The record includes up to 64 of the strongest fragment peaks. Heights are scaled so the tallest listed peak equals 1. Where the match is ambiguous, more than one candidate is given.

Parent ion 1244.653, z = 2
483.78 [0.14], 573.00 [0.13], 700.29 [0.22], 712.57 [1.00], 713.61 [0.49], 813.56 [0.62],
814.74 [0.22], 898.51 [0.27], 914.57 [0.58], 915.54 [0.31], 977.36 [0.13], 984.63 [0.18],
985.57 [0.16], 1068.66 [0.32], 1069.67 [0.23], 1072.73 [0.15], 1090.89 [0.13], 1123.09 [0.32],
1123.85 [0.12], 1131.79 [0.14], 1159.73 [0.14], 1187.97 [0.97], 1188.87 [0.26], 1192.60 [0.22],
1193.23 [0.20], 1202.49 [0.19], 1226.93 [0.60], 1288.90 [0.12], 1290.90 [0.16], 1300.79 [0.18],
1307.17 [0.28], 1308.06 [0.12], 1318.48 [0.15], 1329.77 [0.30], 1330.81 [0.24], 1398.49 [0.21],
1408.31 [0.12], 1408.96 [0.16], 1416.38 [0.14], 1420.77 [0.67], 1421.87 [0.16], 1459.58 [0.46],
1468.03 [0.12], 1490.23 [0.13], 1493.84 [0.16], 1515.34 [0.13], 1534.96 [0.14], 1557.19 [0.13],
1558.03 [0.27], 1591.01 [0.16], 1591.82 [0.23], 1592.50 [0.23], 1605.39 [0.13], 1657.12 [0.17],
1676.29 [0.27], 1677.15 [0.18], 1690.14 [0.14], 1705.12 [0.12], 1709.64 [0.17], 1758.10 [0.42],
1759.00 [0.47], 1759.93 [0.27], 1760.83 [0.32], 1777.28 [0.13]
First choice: [Carbamyl]-ALPDMEVVGLNFSSATTPELLLK
Est. probability: 0.80
Close rivals: none of these (0.20)
Observed mass: 2487.291 Da
Annotated peaks:
* 700.29 = b6
* 712.57 = y6
* 713.61 = y6 13C
* 813.56 = y7
* 814.74 = y7 13C
* 898.51 = b8
* 914.57 = y8
* 915.54 = y8 13C
* 1068.66 = b10
* 1069.67 = b10 13C
* 1072.73 = y10
* 1159.73 = y11
* 1187.97 = y22^2+
* 1329.77 = b12
* 1330.81 = b12 13C
* 1420.77 = y13
* 1421.87 = y13 13C
* 1591.01 = y15
* 1690.14 = y16

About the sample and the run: Species listed for the study: Homo sapiens and Mus musculus. The study asks how polyglutamine-expanded huntingtin disrupts translation, leading to ribosome pausing, collisions and eIF5A depletion in Huntington's disease models. Proteomics was done on isolated polysomes, including RNase-digested polysomes, and on detergent-resistant aggregate fractions from HD mouse brain and cultured cells. Sample conditions: method: CID, ion trap MS/MS peak list (MaxQuant). The digesting enzyme was trypsin. MS2 resolution: low (0.5 m/z tolerance).